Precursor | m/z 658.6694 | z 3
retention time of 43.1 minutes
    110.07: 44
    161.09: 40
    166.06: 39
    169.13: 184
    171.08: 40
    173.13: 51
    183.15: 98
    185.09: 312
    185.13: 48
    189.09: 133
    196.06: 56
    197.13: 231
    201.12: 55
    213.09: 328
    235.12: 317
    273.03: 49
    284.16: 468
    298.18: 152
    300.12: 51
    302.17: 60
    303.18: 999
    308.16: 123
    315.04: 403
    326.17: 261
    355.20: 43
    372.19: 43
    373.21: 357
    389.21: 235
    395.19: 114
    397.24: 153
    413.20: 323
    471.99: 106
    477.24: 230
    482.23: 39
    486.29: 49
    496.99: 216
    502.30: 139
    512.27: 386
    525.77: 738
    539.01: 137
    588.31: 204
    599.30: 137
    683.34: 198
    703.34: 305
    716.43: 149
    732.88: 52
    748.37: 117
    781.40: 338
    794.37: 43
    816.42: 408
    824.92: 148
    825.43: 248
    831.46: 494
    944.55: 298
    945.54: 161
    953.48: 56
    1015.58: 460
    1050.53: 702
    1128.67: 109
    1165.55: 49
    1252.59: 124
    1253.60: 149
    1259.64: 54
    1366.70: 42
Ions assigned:
y2	303.18
y9²⁺	525.77
y9	1050.53
SPV internal	284.16
y7	816.42
PVLSD internal	512.27
y14²⁺	781.40
b2	213.09
b4	413.20
PH internal	235.12
a2	185.09
y6	703.34
b3	326.17
y15²⁺ isotope	825.43
PV internal	197.13
y8²⁺	477.24
y5	588.31
y12²⁺	683.34
PV-CO internal	169.13
ISPV internal	397.24
a3	298.18
y11 isotope	1253.60
y15²⁺	824.92
y11	1252.59
b3-H2O	308.16
b4-H2O	395.19
y8	953.48
IS internal	201.12
y13²⁺	732.88
SDP internal	300.12
IS-CO internal	173.13
y10	1165.55
immonium H	110.07
Peptide call: DPISPVLSDPHLDAVDQR (firm, 99%)
Calculated mass: 1972.9854 Da | Mass error: +0.5 ppm | Intensity explained: 66% | Bond coverage: 13 of 17 | Protein: Glycosaminoglycan xylosylkinase (FAM20B, O75063) | Location: 361-378 | Neutral mass: 1972.986 Da

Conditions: Organism: Homo sapiens. Spectra were acquired by HCD fragmentation.